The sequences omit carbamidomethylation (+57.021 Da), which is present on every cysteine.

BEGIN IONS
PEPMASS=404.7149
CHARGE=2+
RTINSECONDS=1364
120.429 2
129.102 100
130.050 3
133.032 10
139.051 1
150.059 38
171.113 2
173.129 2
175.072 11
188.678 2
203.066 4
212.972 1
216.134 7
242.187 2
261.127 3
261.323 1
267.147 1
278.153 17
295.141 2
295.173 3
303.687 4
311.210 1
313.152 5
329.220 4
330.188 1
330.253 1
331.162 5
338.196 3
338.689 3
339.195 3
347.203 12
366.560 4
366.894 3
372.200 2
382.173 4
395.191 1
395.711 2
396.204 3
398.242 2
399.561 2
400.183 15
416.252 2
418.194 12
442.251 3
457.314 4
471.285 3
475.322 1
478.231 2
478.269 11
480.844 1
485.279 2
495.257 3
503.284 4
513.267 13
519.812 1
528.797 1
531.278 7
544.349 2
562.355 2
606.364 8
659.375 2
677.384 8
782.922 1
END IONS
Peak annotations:
y1 +M 150.059
y2 +K 278.153
y4 +SI 478.269
y5 +K 606.364
y5 2+ 303.687
y6 2+ +S 347.203
b2 +DS 203.066
b3 +K 331.162
b4 +S 418.194
b5 +I 531.278
b6 +K 659.375
b6 2+ 330.188
y2-NH3 261.127
y5-NH3 2+ 295.173
y6-H2O 2+ 338.196
y6-NH3 2+ 338.689
b3-H2O 313.152
b4-H2O 400.183
b5-H2O 513.267
a2 175.072
a5 503.284
prec-H2O 2+ 395.711
prec-NH3 2+ 396.204
int. SK 216.134
int. IK 242.187
int. KSI-H2O 311.210
int. KSI 329.220
int. SKSI 416.252
int. KSIK 457.314
Assignment: DSKSIKM
Chance of being right: 0.99
Cleavages seen: 6 of 6; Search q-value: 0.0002; Neutral mass: 807.415 Da

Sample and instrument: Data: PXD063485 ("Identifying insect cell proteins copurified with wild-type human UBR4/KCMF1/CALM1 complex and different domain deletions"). organism=Trichoplusia ni. Sample details: strain: High Five cells; material: purified recombinant human UBR4/KCMF1/CALM1 complex with copurified insect proteins; extract: HisTrap affinity and size-exclusion purification. Proteolysis was carried out with Asp-N. Fragmentation was carried out by HCD, with Orbitrap Exploris 480 as the instrument.